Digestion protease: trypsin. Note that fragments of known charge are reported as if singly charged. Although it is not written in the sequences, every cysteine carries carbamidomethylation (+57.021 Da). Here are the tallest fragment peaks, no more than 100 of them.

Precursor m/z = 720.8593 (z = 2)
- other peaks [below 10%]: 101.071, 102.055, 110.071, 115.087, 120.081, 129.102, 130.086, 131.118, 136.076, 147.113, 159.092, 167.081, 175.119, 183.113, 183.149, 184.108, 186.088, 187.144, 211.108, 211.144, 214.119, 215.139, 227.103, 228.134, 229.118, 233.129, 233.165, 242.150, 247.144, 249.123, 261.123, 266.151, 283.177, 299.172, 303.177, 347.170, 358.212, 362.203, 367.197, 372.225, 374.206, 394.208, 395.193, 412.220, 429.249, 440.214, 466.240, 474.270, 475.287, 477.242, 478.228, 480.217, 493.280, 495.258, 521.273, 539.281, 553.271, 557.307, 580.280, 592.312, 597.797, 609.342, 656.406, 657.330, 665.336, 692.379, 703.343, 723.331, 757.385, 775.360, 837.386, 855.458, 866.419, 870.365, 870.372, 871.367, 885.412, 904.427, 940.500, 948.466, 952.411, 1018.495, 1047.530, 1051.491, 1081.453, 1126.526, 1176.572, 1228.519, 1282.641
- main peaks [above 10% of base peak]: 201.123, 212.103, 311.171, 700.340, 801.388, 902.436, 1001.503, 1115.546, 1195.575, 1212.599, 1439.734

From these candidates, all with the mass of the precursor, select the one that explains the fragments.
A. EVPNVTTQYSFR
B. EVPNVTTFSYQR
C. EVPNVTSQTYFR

Answer: B
Totals of matched b and y ions: 10 for A, 13 for B and 9 for C.

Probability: 0.99
What each peak is: 101.071 is imm(Q); 102.055 is a1; 120.081 is imm(F); 136.076 is imm(Y); 175.119 is y1; 184.108 is internal PN-CO; 201.123 is a2; 211.108 is b2-H2O; 212.103 is internal PN; 214.119 is internal NV; 229.118 is b2; 249.123 is internal TF; 303.177 is y2; 311.171 is internal VPN; 412.220 is a4; 440.214 is b4; 466.240 is y3; 521.273 is b5-H2O; 539.281 is b5; 553.271 is y4; 597.797 is y10-H2O 2+; 700.340 is y5; 801.388 is y6; 885.412 is y7-NH3; 902.436 is y7; 1001.503 is y8; 1115.546 is y9; 1195.575 is y10-NH3; 1212.599 is y10